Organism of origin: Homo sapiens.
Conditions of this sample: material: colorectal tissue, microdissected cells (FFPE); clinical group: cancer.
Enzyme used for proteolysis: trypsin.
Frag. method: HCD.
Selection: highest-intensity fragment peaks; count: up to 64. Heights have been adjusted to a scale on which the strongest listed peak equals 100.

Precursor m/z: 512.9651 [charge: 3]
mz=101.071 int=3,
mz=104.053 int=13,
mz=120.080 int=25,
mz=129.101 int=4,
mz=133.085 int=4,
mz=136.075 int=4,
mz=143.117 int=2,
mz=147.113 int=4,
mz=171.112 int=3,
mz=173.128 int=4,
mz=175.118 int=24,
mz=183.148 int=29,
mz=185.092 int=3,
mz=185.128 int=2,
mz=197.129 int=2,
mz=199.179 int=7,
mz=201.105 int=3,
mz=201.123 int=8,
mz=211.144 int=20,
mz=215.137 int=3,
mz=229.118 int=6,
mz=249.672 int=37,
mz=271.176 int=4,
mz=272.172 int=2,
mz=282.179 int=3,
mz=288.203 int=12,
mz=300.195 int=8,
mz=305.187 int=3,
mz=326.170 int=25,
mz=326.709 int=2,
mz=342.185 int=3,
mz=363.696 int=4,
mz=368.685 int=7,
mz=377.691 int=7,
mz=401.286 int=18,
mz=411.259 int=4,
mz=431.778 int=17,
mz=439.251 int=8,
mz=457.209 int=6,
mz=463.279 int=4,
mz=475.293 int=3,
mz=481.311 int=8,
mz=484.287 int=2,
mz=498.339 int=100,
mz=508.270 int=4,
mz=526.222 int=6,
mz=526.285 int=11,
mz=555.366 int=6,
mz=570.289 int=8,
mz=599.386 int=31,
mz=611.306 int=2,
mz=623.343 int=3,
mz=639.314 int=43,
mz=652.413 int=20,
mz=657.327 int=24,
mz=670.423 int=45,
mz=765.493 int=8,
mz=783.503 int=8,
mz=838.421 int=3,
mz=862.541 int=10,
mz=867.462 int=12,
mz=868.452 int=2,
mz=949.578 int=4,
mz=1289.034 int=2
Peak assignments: 498.339 (y4+); 670.423 (y6+); 639.314 (b6-H2O+); 249.672 (y4++); 599.386 (y5+); 183.148 (int(PL-CO)); 326.170 (int(PLD)); 657.327 (b6+); 175.118 (y1+); 211.144 (int(PL)); 652.413 (y6-H2O+); 401.286 (y3+); 431.778 (y8-H2O++); 104.053 (imm. M); 867.462 (b8+); 288.203 (y2+); 526.285 (int(PLDLS)); 862.541 (y8-H2O+); 570.289 (b5+); 481.311 (y4-NH3+); 439.251 (int(PLDL)); 201.123 (int(LS)); 783.503 (y7+); 300.195 (y5++); 765.493 (y7-H2O+); 457.209 (b4+); 229.118 (int(LD)); 411.259 (int(LSPL)); 173.128 (int(LS-CO)); 271.176 (y2-NH3+); 949.578 (y9-H2O+); 282.179 (int(PLA)); 185.092 (int(SP)); 475.293 (y9-H2O++); 201.105 (a2+); 342.185 (b3+); 185.128 (int(LA)); 326.709 (y6-H2O++)
Peptide: MPLDLSPLATPIIR
Match probability: 99%
Mass error: -0.7 ppm | Cleavages seen: 11 of 13 | Protein match: Cyclic AMP-dependent transcription factor ATF-2 (ATF2, P15336) | Location: 107-120 | Species: Homo sapiens | Observed mass: 1535.873 Da | Residues whose order the peaks leave open: M1-L3